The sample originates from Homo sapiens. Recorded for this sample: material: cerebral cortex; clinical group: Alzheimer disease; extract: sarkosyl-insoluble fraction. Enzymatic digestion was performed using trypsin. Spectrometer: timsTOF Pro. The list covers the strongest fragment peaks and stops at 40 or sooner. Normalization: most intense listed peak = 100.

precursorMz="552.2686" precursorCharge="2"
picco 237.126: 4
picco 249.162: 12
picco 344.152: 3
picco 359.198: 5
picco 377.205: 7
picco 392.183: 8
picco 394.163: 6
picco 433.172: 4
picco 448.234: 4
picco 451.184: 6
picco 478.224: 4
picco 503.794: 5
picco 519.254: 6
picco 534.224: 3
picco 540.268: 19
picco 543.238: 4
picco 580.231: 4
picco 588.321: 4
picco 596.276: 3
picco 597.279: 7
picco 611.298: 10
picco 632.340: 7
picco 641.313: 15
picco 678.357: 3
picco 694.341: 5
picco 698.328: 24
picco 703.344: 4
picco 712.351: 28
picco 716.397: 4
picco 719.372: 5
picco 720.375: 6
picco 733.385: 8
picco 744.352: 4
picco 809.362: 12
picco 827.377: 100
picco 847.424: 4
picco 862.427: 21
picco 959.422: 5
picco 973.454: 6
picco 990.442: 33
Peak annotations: 377.205 (y3 +ETK) | 540.268 (y4 +Y) | 641.313 (y5 +T) | 712.351 (y6 +A) | 827.377 (y7 +D) | 990.442 (y8 +Y) | 392.183 (b3 +LYD) | 694.341 (y6-H2O) | 809.362 (y7-H2O) | 249.162 (a2) | 394.163 (internal-TYE) | 451.184 (internal-YDAT)
Plausible peptides:
- LYDATYETK [99%]
Modifications: none; Elemental formula: C50H74N10O18; Theoretical neutral mass: 1102.5183 Da; Explained intensity: 59%; Cleavages seen: 6 of 8; Measured neutral mass: 1102.523 Da